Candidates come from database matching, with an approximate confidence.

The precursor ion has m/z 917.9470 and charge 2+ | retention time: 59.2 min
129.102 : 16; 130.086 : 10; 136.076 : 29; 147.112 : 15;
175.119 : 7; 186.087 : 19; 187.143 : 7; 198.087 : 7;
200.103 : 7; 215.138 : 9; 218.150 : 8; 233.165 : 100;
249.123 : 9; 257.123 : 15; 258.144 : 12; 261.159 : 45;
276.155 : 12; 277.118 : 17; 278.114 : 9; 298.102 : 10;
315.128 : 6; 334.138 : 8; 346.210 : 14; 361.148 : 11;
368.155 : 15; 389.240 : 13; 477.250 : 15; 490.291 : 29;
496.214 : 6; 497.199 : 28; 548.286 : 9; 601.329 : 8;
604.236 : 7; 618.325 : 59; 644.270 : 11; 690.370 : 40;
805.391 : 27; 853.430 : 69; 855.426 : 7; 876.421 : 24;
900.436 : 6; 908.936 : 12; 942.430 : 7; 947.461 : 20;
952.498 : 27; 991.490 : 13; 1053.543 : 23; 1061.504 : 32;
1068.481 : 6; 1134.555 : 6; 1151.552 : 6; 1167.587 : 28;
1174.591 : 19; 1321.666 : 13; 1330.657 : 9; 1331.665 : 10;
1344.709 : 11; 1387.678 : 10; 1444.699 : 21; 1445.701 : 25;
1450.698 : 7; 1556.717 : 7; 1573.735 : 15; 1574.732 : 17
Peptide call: QAGQEFLNAAGEAAMGAAK
Est. probability: 90%
Next best: nothing close
Mass error: +6.3 ppm
Explained intensity: 30%
Protein match: Calpain-A (CalpA, Q11002)
Position in protein: 10-28
Measured neutral mass: 1833.879 Da
Peak identities:
| m/z | ion |
|---|---|
| 129.102 | y1-18 |
| 130.086 | y1-17 |
| 147.112 | y1 |
| 200.103 | b2 |
| 218.150 | y2 |
| 257.123 | b3 |
| 315.128 | int(GQE) |
| 346.210 | y4 |
| 368.155 | b4-17 |
| 477.250 | y5 |
| 496.214 | b5-18 |
| 497.199 | b5-17 |
| 548.286 | y6 |
| 644.270 | b6-17 |
| 805.391 | y9 |
| 876.421 | y10 |
| 908.936 | parent-18^2+ |
| 942.430 | b9-17 |
| 947.461 | y11 |
| 1061.504 | y12 |
| 1174.591 | y13 |
| 1321.666 | y14 |
| 1450.698 | y15 |
Looks chimeric with: LFEGGYNTVYAETLEK [z=2] - b2 261.159, y2 276.155, y3 389.240, y6 690.370, y7 853.430, y8 952.498, y9 1053.543, y10 1167.587, y11 1330.657, y12 1387.678, y13 1444.699, y14 1573.735

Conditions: The analysed material came from Drosophila melanogaster. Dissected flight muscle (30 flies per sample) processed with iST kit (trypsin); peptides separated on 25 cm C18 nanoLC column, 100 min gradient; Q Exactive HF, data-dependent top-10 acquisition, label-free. Sample conditions: material: flight muscle. Digested with trypsin. How were the spectra acquired? On Q Exactive HF, using HCD.